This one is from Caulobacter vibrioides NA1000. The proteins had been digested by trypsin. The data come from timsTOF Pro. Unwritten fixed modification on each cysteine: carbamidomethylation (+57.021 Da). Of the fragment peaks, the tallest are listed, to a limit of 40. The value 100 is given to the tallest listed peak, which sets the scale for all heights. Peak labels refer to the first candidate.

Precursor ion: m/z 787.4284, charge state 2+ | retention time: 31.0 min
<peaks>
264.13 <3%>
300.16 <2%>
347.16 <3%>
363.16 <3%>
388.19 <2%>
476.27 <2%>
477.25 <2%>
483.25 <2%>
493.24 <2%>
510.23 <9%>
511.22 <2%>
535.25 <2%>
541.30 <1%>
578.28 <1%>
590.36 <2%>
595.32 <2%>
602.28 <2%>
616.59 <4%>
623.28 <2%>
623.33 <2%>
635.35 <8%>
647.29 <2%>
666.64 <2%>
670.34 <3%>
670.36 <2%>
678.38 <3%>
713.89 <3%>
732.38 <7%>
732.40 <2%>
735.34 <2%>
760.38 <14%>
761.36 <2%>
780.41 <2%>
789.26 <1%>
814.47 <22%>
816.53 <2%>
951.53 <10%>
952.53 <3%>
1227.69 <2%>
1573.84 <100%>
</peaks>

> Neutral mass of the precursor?
First m/z − 1.00728, then × 2: 1572.842 Da.

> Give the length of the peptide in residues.
It contains 13 residues.

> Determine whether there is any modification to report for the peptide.
No reportable modification.

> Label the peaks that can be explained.
b3 (347.16), y4 (476.27), b4 (510.23), PQLTT internal (541.30), b5 (623.33), y11++ (678.38), y12++ (713.89), a6 (732.38), b6 (760.38), y7 (814.47), y8 (951.53), y10 (1227.69), parent (1573.84)

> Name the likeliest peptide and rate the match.
FAQYLHPQLTTVR, near certain

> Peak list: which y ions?
y4, y7, y8, y10, y11 and y12.